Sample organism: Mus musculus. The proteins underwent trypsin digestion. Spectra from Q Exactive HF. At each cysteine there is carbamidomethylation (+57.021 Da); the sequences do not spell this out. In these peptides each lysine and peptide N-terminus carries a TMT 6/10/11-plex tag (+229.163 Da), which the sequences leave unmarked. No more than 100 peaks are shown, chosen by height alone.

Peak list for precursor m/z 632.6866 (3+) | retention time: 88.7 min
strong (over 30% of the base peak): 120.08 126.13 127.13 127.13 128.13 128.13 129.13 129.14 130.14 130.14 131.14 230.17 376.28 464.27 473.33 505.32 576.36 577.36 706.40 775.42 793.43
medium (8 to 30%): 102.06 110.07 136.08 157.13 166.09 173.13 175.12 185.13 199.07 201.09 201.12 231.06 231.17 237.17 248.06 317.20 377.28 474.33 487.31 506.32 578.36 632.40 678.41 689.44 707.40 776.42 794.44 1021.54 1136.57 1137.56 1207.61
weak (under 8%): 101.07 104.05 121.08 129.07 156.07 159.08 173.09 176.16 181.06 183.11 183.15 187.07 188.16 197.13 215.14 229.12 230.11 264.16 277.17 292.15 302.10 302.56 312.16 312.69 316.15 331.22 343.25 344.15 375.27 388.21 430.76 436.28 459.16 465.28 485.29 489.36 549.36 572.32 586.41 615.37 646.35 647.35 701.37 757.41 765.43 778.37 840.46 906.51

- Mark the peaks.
  376.28 y1 +K
505.32 y2 +E
576.36 y3 +A
689.44 y4 +L
317.20 b1 +S
464.27 b2 +F
706.40 b4 +LE
793.43 b5 +S
906.51 b6 +I
1021.54 b7 +D
1136.57 b8 +D
1207.61 b9 +A
487.31 y2-H2O
775.42 b5-H2O
436.28 a2
549.36 a3
678.41 a4
765.43 a5
157.13 internal AL-CO
159.08 internal DA-CO
173.09 internal AE-CO
173.13 internal SI-CO
183.11 internal SI-H2O
185.13 internal AL
187.07 internal DA
201.09 internal AE
201.12 internal SI
229.12 internal ID
231.06 internal DD
302.10 internal DDA
316.15 internal SID
344.15 internal IDD
102.06 immonium E
120.08 immonium F
230.17 intact tag
126.13 reporter ion
127.13 reporter ion
127.13 reporter ion
128.13 reporter ion
128.13 reporter ion
129.13 reporter ion
129.14 reporter ion
130.14 reporter ion
130.14 reporter ion
131.14 reporter ion
121.08 immonium F M+1
231.17 intact tag M+1
377.28 y1 M+1
465.28 b2 M+1
506.32 y2 M+1
577.36 y3 M+1
578.36 y3 M+2
707.40 b4 M+1
776.42 b5-H2O M+1
794.44 b5 M+1
1137.56 b8 M+1

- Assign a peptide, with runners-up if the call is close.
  {"SFLESIDDALAEK": 0.99}

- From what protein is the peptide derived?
  TGF-beta-activated kinase 1 and MAP3K7-binding protein 1 (Tab1, Q8CF89), residues 116 to 128.